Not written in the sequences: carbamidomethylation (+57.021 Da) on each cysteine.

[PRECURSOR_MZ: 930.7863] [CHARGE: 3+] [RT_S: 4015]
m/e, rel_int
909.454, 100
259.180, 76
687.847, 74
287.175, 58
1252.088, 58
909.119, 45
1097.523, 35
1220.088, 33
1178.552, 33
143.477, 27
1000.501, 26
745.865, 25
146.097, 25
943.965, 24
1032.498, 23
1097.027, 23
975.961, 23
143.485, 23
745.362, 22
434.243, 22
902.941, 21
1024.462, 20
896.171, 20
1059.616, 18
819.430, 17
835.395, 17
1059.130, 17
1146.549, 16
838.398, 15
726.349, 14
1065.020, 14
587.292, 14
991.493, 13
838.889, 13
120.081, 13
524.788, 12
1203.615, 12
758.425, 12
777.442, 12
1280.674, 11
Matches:
  [Carbamyl]-LFFYEIMKADDNPDRDWFGVIR, probability 30%
Measured neutral mass: 2789.337 Da
What each peak is:
y11²⁺: 687.847
b20²⁺: 1252.088
y12²⁺ isotope: 745.865
y12²⁺: 745.362
y14²⁺: 838.398
F immonium: 120.081
y8²⁺: 524.788
y6: 777.442

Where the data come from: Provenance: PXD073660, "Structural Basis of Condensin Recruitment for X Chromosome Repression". The sample material stems from Caenorhabditis elegans. Sample details: treatment: BS3 cross-linking; dose: 0.5 mM BS3; extract: in-gel trypsin digest of cross-linked bands. Peptides were produced with trypsin as the protease. The mass spectrometer used for acquisition was Orbitrap Ascend.